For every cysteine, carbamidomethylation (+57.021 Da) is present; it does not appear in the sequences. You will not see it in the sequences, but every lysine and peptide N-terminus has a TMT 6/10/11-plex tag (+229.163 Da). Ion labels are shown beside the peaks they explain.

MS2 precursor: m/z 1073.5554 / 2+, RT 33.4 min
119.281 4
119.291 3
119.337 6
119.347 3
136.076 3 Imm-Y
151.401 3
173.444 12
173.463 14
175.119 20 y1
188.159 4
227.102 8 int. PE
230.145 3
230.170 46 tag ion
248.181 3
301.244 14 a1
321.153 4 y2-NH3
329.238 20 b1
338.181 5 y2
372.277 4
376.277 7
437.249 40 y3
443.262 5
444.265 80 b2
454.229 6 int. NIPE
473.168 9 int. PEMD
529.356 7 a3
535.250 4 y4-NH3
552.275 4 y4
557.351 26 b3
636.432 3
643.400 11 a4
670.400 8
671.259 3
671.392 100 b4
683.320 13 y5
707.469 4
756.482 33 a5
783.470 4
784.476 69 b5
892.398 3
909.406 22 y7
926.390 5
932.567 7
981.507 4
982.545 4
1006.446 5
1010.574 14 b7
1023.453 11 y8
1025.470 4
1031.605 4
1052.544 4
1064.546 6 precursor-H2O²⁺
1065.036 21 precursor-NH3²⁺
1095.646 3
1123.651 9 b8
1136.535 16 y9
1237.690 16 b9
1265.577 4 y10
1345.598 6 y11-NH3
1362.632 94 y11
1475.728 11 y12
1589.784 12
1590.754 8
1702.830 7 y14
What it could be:
1. VDINIPELNPEMDVYR [very high, 99%]
Mods: only the fixed ones
Mass error: -0.8 ppm
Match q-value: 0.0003
Neutral mass: 2145.096 Da

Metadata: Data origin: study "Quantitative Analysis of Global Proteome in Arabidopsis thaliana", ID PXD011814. Organism(s): Arabidopsis thaliana. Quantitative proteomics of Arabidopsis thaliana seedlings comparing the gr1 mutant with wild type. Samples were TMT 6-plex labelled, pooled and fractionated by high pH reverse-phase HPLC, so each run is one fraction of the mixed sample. Recorded for this sample: material: seedling. enzyme=trypsin. Spectra were acquired by HCD fragmentation; the instrument was Q Exactive.